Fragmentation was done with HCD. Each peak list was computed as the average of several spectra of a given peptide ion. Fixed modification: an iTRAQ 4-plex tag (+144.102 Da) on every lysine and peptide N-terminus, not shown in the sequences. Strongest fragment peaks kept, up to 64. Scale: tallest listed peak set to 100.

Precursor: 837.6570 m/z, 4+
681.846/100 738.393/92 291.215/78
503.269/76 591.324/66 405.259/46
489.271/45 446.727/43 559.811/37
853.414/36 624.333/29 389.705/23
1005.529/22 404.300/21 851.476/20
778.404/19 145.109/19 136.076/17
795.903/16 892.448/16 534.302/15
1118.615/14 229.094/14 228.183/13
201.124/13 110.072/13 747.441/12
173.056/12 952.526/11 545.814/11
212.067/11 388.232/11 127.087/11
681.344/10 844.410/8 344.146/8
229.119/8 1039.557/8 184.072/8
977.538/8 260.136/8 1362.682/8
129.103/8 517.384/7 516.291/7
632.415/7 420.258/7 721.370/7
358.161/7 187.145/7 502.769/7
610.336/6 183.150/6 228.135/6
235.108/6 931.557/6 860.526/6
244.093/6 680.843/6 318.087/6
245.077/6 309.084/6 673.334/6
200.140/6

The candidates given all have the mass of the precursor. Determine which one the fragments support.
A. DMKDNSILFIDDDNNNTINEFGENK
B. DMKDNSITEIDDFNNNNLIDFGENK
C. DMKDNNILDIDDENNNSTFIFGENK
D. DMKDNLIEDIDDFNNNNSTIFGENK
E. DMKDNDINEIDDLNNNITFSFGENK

(D)
Tally of matched b and y ions: 10 for A, 11 for B, 11 for C, 22 for D and 10 for E.

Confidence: high, 99%
Annotation:
- 145.109: intact tag
- 200.140: NL-CO internal
- 201.124: DI-CO internal
- 228.135: NL internal
- 229.094: NN internal
- 229.119: DI internal
- 244.093: EN internal
- 245.077: ED internal
- 260.136: b1+
- 291.215: y1+
- 344.146: DID internal
- 358.161: IED internal
- 388.232: y2-NH3+
- 389.705: b4++
- 405.259: y2+
- 446.727: b5++
- 503.269: b6++
- 516.291: y3-H2O+
- 534.302: y3+
- 559.811: b7++
- 591.324: y4+
- 624.333: b8++
- 673.334: b9-NH3++
- 681.846: b9++
- 721.370: y5-NH3+
- 738.393: y5+
- 778.404: b4+
- 795.903: b11++
- 844.410: b12-H2O++
- 851.476: y6+
- 853.414: b12++
- 892.448: b5+
- 952.526: y7+
- 977.538: a6+
- 1005.529: b6+
- 1039.557: y8+
- 1118.615: b7+
- 1362.682: b9+